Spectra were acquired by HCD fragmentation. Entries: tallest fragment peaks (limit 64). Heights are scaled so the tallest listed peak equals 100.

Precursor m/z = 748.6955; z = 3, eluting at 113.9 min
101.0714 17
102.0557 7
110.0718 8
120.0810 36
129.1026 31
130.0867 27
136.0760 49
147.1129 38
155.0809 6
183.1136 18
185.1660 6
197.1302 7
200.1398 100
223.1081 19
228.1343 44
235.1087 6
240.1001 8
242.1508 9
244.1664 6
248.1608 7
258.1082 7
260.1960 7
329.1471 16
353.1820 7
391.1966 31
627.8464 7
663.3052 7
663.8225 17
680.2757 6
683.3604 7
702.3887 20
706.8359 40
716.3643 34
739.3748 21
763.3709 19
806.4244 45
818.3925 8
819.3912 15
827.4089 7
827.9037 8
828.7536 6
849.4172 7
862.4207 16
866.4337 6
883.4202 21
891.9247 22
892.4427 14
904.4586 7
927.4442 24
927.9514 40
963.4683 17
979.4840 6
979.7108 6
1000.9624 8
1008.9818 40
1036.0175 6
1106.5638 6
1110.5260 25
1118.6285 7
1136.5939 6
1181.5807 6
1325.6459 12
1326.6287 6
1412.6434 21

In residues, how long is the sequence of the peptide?
20 residues in total.

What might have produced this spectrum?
{"NLYAEQLSGSAFTC[Carbamidomethyl]PRSTNK": "98%"}

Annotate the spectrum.
101.0714 → imm(Q)
102.0557 → imm(E)
120.0810 → imm(F)
129.1026 → y1-H2O
130.0867 → y1-NH3
136.0760 → imm(Y)
147.1129 → y1
200.1398 → a2
228.1343 → b2
235.1087 → internal-YA
240.1001 → internal-EQ-H2O
242.1508 → internal-QL
258.1082 → internal-EQ
329.1471 → internal-AEQ
391.1966 → b3
663.3052 → y12^2
702.3887 → y6
706.8359 → y13^2
763.3709 → y14^2
818.3925 → y15-H2O^2
827.4089 → y15^2
827.9037 → y15^2 iso1
862.4207 → y7
883.4202 → y16-NH3^2
891.9247 → y16^2
927.4442 → y17^2
927.9514 → y17^2 iso1
963.4683 → y8
1008.9818 → y18^2
1110.5260 → y9
1181.5807 → y10
1325.6459 → y12
1412.6434 → y13

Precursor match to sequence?
With a calculated m/z of 748.6953, the error comes to +0.3 ppm.

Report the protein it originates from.
Homogentisate 1,2-dioxygenase (HGD, Q93099), residues 38 to 57.

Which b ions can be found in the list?
b2 and b3.

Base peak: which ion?
m/z 200.1398 = a2; the first 2 residues (NL), charge 1+, minus CO.